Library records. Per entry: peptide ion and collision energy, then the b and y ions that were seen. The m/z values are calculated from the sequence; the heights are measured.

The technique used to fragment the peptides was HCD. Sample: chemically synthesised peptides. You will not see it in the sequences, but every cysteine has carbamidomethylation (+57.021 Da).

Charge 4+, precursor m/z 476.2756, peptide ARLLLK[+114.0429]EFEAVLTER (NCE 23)
175.119[0.030] (y1)
203.108[0.040] (y3²⁺)
228.146[0.020] (b2)
259.650[0.220] (y4²⁺)
304.162[0.090] (y2)
309.184[0.050] (y5²⁺)
341.230[0.020] (b3)
405.209[0.750] (y3)
405.271[0.050] (b6²⁺)
405.568[0.020] (b9³⁺)
429.247[0.030] (b10³⁺)
454.314[0.110] (b4)
469.793[0.040] (b7²⁺)
518.293[0.870] (y4)
543.327[0.040] (b8²⁺)
567.398[0.190] (b5)
607.848[0.180] (b9²⁺)
617.362[0.090] (y5)
643.367[1.000] (b10²⁺)
668.349[0.050] (y10²⁺)
688.399[0.040] (y6)
692.901[0.550] (b11²⁺)
724.891[0.010] (y11²⁺)
749.443[0.040] (b12²⁺)
809.536[0.020] (b6)
938.578[0.020] (b7)

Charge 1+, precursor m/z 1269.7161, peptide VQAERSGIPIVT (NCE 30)
228.134[0.170] (b2)
299.171[0.080] (b3)
428.214[0.110] (b4)
429.271[0.360] (y4)
584.315[0.440] (b5)
671.347[0.260] (b6)
841.453[0.620] (b8)
842.509[0.720] (y8)
1042.589[0.150] (y10)
1051.589[0.190] (b10)
1150.658[1.000] (b11)

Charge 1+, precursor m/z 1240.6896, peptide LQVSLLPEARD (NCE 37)
242.150[1.000] (b2)
290.146[0.070] (y2)
341.218[0.320] (b3)
361.183[0.600] (y3)
428.250[0.350] (b4)
490.226[0.030] (y4)
541.334[0.130] (b5)
587.278[0.310] (y5)
654.419[0.040] (b6)
700.362[0.100] (y6)
813.446[0.070] (y7)
900.479[0.050] (y8)
999.547[0.050] (y9)
1107.652[0.100] (b10)

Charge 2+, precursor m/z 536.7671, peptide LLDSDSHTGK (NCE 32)
147.113[0.050] (y1)
204.134[0.030] (y2)
227.175[0.220] (b2)
305.182[0.060] (y3)
342.202[0.060] (b3)
366.170[0.030] (y7²⁺)
423.683[0.070] (y8²⁺)
442.241[0.050] (y4)
480.225[0.130] (y9²⁺)
529.273[0.110] (y5)
731.332[0.230] (y7)
768.352[0.010] (b7)
846.359[1.000] (y8)
869.400[0.010] (b8)
959.443[0.210] (y9)